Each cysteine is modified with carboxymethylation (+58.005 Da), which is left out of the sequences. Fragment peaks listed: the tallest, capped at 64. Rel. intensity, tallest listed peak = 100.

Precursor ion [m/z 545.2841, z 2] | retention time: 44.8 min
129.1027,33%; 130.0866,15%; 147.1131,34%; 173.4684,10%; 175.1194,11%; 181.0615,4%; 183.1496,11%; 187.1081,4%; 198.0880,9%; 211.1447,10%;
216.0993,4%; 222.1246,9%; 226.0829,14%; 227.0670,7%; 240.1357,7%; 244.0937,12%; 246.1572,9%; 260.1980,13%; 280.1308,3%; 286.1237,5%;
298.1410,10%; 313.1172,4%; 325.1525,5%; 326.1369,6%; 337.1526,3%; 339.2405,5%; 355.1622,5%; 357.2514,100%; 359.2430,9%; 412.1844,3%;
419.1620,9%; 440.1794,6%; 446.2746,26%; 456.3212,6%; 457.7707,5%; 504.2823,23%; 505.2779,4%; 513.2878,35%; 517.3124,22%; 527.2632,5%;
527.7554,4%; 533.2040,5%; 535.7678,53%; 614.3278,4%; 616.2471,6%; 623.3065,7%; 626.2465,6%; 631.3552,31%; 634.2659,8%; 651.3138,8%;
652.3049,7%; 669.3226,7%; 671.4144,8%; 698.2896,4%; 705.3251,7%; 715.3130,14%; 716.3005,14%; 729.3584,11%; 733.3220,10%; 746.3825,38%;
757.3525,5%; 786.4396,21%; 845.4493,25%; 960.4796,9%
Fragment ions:
mz,ion
129.10,y1-H2O
130.09,y1-NH3
147.11,y1
240.14,b2-CH4SO
260.20,y2
286.12,b2-H2O
339.24,y3-H2O
355.16,b3-CH4SO
357.25,y3
419.16,b3
456.32,y4
457.77,y8^2+
513.29,precursor-CH4SO^2+
533.20,b4
616.25,b5-H2O
669.32,b6-CH4SO
671.41,y6
705.33,a6
715.31,b6-H2O
716.30,b6-NH3
733.32,b6
786.44,y7
Peptide: (fo)-M(ox)KDNTVPLK
Reliability: 0.90
PTMs: formylation on the N-terminus and oxidation on M1
Formula: C46H80N12O16S
Error: +0.0 ppm
Intensity explained: 44%
Measured neutral mass: 1088.554 Da
Order not fixed by the main ion series: none

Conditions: The specimen is from Homo sapiens. Sample details: material: immortalized podocytes, streptavidin pulldown; treatment: BioID bait Rac1; genotype: nucleotide-free mutant. Proteolysis: trypsin. MS used: Orbitrap Fusion.